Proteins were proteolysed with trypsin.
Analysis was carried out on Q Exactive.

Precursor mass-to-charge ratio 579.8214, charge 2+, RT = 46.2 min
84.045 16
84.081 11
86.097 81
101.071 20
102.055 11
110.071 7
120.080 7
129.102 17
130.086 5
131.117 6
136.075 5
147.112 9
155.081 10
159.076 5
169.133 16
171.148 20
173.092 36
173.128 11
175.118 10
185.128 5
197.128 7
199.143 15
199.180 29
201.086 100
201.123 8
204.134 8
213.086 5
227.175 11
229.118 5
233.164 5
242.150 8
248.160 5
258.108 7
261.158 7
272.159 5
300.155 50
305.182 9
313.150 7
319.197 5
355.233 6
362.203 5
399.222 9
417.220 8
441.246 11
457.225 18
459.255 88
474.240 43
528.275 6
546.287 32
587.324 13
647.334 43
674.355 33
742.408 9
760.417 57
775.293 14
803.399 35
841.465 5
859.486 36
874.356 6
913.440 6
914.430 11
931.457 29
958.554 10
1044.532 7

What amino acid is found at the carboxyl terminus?
Residue: lysine (K).

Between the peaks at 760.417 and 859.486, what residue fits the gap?
Subtraction gives 99.069, which matches the residue mass of valine (V) (99.068).

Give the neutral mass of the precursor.
Applying (m/z − 1.00728) × 2 yields 1157.628 Da.

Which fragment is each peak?
84.05: E-H2O immonium; 84.08: K-NH3 immonium; 86.10: L/I immonium; 102.06: E immonium; 129.10: y1-H2O; 130.09: y1-NH3; 147.11: y1; 155.08: PG internal; 159.08: GT internal; 171.15: VV-CO internal; 173.09: a2; 199.14: VV internal; 201.09: b2; 201.12: EV-CO internal; 204.13: y2; 229.12: EV internal; 272.16: a3; 300.16: b3; 305.18: y3; 313.15: PGTG internal; 362.20: y4; 399.22: b4; 441.25: y5-H2O; 459.26: y5; 528.28: y6-H2O; 546.29: y6; 647.33: y7; 742.41: y8-H2O; 760.42: y8; 859.49: y9; 958.55: y10

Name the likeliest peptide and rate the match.
1. AEVVLTSPGTGK [very strong, 99%]